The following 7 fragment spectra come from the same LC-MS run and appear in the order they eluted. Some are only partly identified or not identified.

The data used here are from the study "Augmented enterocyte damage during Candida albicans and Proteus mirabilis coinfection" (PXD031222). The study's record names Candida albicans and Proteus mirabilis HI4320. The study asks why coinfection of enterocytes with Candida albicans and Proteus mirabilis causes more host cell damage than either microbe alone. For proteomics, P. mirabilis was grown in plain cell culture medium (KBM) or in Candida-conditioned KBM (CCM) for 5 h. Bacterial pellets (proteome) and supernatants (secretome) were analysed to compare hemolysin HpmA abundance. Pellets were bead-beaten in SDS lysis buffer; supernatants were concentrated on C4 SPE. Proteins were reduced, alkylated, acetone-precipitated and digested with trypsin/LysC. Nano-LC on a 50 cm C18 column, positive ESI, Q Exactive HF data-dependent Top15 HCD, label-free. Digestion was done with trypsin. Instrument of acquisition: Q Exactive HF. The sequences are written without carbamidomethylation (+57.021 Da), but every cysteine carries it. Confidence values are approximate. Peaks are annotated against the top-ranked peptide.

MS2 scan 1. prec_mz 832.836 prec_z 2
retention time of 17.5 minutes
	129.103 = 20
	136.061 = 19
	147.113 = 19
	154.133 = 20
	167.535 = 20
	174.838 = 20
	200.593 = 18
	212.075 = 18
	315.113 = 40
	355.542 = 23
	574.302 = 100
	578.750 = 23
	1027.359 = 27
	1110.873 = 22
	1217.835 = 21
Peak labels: y1-H2O = 129.10 | y1 = 147.11 | int(PGC) = 315.11 | y5 = 574.30
Best hit: KDGCM[+15.9949]HCADPGCLK
Conf.: 0.60

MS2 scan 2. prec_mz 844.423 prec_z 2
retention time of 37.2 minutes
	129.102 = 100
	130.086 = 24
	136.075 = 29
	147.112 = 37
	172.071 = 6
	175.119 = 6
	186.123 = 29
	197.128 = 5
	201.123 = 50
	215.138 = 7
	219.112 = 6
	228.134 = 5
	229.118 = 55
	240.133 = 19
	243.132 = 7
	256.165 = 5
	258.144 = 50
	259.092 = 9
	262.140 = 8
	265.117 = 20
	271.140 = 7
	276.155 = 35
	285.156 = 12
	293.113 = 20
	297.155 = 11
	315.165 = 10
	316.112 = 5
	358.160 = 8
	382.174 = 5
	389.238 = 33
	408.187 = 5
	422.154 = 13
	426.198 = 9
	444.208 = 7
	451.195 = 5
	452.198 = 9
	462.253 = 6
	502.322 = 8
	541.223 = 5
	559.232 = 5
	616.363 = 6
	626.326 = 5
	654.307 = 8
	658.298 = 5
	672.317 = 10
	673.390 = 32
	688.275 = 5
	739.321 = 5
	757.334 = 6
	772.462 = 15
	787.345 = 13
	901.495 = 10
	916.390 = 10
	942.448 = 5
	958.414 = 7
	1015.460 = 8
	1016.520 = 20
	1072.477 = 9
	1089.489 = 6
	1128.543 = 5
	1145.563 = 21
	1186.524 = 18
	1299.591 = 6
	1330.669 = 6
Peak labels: y1-H2O = 129.10 | y1-NH3 = 130.09 | y1 = 147.11 | int(GN) = 172.07 | int(GK) = 186.12 | a2 = 201.12 | int(IE-CO) = 215.14 | int(NI) = 228.13 | b2 = 229.12 | int(IE) = 243.13 | y2-H2O = 258.14 | int(EE) = 259.09 | int(VGN) = 271.14 | y2 = 276.16 | int(GNI) = 285.16 | int(EGK-H2O) = 297.16 | int(EGK) = 315.17 | int(EEG) = 316.11 | b3 = 358.16 | y3 = 389.24 | int(EEGK) = 444.21 | y4 = 502.32 | y5 = 616.36 | b6-H2O = 654.31 | b6 = 672.32 | y6 = 673.39 | y7 = 772.46 | b7 = 787.35 | y8 = 901.50 | b8 = 916.39 | b9 = 1015.46 | y9 = 1016.52 | b10 = 1072.48 | y10-NH3 = 1128.54 | y10 = 1145.56 | b11 = 1186.52 | b12 = 1299.59 | y12 = 1330.67
Best hit: VEEGKEDEVGNIIEK
Conf.: 0.99
Elemental formula: C71H118N18O29; From protein: Protease (PMI1590, B4EYA4); Taxon: Proteus mirabilis

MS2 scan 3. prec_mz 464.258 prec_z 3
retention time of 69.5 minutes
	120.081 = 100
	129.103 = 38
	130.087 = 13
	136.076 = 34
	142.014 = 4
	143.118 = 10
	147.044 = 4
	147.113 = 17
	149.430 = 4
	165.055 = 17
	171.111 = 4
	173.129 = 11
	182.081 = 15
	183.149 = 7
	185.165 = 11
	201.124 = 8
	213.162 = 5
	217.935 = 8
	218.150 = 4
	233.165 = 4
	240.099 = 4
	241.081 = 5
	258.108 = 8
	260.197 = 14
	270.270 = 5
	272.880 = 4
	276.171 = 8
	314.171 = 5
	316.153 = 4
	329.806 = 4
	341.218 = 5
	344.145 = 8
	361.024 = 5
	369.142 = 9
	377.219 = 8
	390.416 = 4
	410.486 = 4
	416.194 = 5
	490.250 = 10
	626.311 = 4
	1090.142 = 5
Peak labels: Imm-F = 120.08 | y1-H2O = 129.10 | y1-NH3 = 130.09 | y1 = 147.11 | y2 = 260.20 | b2 = 276.17 | int(LDD) = 344.15 | b3 = 377.22 | y4 = 490.25
Best hit: FKTPINSLDDIK
Conf.: 0.90
Elemental formula: C63H103N15O20; From protein: Uroporphyrinogen decarboxylase (hemE, B4EYT8); Taxon: Proteus mirabilis

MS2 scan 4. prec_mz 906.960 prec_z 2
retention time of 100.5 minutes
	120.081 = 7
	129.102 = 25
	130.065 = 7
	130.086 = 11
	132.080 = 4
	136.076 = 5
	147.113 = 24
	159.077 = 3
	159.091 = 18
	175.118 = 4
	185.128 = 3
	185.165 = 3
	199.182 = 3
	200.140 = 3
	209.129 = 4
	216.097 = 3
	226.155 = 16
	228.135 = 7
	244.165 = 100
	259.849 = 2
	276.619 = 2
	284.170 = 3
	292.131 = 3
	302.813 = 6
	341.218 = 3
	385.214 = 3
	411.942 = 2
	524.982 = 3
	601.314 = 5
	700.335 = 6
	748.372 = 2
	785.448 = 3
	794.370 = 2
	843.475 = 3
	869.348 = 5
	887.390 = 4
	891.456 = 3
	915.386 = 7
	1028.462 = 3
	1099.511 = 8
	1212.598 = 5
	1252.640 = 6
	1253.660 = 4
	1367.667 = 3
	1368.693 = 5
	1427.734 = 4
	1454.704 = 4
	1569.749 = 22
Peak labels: y1-H2O = 129.10 | y1-NH3 = 130.09 | y1 = 147.11 | int(IA) = 185.13 | y2-H2O = 226.16 | y2 = 244.17 | y5 = 601.31 | y7 = 785.45 | a8 = 887.39 | b8 = 915.39 | b9 = 1028.46 | b10 = 1099.51 | b11 = 1212.60 | b13 = 1454.70 | b14 = 1569.75
Best hit: SDDNRNNVIALLEDPK
Conf.: 0.90
Elemental formula: C75H125N23O29; From protein: Tryptophan--tRNA ligase (trpS, B4F0B6); Taxon: Proteus mirabilis

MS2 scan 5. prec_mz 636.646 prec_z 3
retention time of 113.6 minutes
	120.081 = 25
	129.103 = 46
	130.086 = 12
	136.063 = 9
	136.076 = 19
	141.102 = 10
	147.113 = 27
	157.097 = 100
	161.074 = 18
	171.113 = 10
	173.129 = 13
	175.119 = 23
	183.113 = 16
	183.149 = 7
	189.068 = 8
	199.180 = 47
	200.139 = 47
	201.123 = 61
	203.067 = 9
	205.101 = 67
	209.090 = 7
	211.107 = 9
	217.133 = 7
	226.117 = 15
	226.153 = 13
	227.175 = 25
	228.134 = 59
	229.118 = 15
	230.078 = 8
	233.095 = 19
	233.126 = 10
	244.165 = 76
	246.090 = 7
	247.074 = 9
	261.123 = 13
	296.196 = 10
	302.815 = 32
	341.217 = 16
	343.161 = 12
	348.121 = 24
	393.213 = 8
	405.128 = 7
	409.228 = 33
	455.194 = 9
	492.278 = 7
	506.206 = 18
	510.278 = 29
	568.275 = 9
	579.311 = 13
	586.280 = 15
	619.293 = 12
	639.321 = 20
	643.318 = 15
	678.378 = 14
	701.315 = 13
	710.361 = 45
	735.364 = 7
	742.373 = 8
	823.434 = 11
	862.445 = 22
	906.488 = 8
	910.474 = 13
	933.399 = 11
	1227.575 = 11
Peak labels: y1-H2O = 129.10 | y1-NH3 = 130.09 | Imm-Y = 136.08 | y1 = 147.11 | a2 = 205.10 | y2-H2O = 226.15 | int(IGG) = 228.13 | int(GGD) = 230.08 | b2 = 233.10 | y2 = 244.17 | int(DIGG) = 343.16 | b3 = 348.12 | int(PYMN) = 506.21 | int(PYMNL) = 619.29 | y7 = 862.45 | b9 = 933.40
Best hit: TMDIGGDKDLPYMNLPK
Conf.: 0.90
Elemental formula: C83H134N20O27S2; From protein: Phosphoenolpyruvate-protein phosphotransferase (ptsI, B4EZR7); Taxon: Proteus mirabilis
Probably mixed in: LLNLDLSDDSLAETPHR/3 at m/z 636.99, with y1 = 175.12 | b2 = 227.18 | b3 = 341.22 | y3 = 409.23 | y4 = 510.28 | y5 = 639.32 | y7 = 823.43 | y8 = 910.47

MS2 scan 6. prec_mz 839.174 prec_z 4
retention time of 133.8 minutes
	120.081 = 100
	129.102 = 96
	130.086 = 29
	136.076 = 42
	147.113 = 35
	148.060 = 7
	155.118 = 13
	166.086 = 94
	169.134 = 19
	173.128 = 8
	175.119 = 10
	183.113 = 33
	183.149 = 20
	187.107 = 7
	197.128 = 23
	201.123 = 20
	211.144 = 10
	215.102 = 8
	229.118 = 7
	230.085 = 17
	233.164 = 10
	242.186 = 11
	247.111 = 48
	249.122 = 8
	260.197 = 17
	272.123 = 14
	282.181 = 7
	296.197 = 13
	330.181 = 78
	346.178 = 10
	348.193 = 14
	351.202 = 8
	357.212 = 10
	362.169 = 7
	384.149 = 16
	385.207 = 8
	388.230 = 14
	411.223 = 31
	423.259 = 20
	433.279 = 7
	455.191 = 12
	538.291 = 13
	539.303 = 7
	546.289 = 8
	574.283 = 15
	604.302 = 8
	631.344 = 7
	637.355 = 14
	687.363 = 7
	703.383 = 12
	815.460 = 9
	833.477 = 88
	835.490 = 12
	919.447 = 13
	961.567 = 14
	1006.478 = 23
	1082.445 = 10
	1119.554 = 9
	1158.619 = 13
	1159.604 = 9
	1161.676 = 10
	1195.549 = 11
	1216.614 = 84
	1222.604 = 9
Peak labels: Imm-F = 120.08 | y1-H2O = 129.10 | y1-NH3 = 130.09 | Imm-Y = 136.08 | y1 = 147.11 | b2-CH4SO = 183.11 | y2-H2O = 242.19 | b2 = 247.11 | y2 = 260.20 | b3-CH4SO = 282.18 | int(PVV) = 296.20 | b3 = 346.18 | int(PVVD) = 411.22 | y3 = 423.26 | y4 = 538.29 | int(PVVDY) = 574.28 | y5 = 637.36 | y7-H2O = 815.46 | y7 = 833.48 | y8 = 961.57 | y10 = 1161.68
Best hit: VM[+15.9949]VTSHLGRPTEGEYNEEFSLKPVVDYLK
Conf.: 0.90
Elemental formula: C150H233N37O48S; From protein: Phosphoglycerate kinase (pgk, B4EUH8); Taxon: Proteus mirabilis
Probably mixed in: VTFLPISSEVTDVNR/2 at m/z 838.95, with y1 = 175.12 | b2 = 201.12 | b3 = 348.19 | y3 = 388.23 | y5 = 604.30 | y8 = 919.45 | y9 = 1006.48 | y11 = 1216.61

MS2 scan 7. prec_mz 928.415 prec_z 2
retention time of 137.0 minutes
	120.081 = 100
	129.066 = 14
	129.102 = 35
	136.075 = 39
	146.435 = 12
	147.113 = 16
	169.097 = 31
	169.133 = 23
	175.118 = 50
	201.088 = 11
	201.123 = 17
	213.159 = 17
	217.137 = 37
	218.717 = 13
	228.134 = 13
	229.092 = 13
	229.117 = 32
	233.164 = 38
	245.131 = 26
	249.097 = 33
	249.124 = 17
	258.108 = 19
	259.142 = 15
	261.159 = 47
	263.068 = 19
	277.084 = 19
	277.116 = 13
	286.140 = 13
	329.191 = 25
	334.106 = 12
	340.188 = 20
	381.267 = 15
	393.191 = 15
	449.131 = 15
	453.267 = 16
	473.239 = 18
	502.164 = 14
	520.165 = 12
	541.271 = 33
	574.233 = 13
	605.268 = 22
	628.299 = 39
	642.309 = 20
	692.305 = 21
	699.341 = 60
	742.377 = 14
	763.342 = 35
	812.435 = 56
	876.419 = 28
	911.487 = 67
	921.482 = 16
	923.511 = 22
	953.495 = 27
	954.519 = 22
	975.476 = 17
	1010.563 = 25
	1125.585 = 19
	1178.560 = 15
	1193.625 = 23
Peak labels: Imm-F = 120.08 | b2 = 129.07 | y1 = 175.12 | b3 = 258.11 | y3-CH4SO = 329.19 | int(GEM[+15.9949]) = 334.11 | y3 = 393.19 | int(GEM[+15.9949]D) = 449.13 | b5-H2O = 502.16 | b5 = 520.17 | y5-CH4SO = 541.27 | y5 = 605.27 | y6-CH4SO = 628.30 | y6 = 692.31 | y7-CH4SO = 699.34 | y7 = 763.34 | y8 = 876.42 | y9-CH4SO = 911.49 | y9 = 975.48 | y10-CH4SO = 1010.56 | y11-CH4SO = 1125.59
Best hit: AGEM[+15.9949]DFDVVIASPDAM[+15.9949]R
Conf.: 0.99
Elemental formula: C77H122N20O29S2; From protein: Large ribosomal subunit protein uL1 (rplA, B4EYV2); Taxon: Proteus mirabilis